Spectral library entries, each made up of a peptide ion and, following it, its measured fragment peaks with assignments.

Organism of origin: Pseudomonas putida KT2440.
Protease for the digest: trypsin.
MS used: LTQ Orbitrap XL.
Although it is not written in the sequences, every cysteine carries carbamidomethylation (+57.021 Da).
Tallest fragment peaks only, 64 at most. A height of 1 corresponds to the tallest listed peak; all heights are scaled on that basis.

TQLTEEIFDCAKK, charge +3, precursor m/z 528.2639
119.08 [0.80]
120.08 [0.58] immonium F
129.10 [0.26] y1-H2O+
147.11 [0.15] y1+
157.13 [0.29]
171.11 [0.10]
187.14 [0.10] LT-CO internal
195.08 [0.28]
197.13 [0.20] LT-H2O internal
215.14 [0.12] LT internal
230.11 [0.93] b2+
231.10 [0.20] TE internal
326.17 [0.05] b3-NH3+
360.14 [0.18] TEE internal
384.69 [0.17] y6++
413.25 [0.04]
473.22 [0.05] LTEE internal
502.23 [0.05]
506.27 [0.29] y4+
561.27 [0.05] y9-H2O++
620.80 [0.30] y10++
621.30 [0.60] y5+
677.34 [0.19] y11++
768.37 [1.00] y6+
873.48 [0.22]
881.45 [0.28] y7+
1010.50 [0.19] y8+
1139.54 [0.18] y9+
Assignment confidence: 0.99

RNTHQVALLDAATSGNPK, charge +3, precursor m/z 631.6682
210.03 [0.11]
217.08 [0.09]
244.17 [0.05] y2+
319.16 [0.63] b5++
354.70 [0.15]
368.70 [0.47] b6++
404.21 [1.00] b7++
460.76 [0.32] b8++
509.26 [0.11] b4+
574.81 [0.19] b10++
603.31 [0.10] y6+
674.35 [0.13] y7+
708.31 [0.12]
745.38 [0.11] y8+
860.41 [0.30] y9+
935.44 [0.03]
973.50 [0.12] y10+
1086.57 [0.05] y11+
1157.60 [0.02] y12+
Assignment confidence: 0.99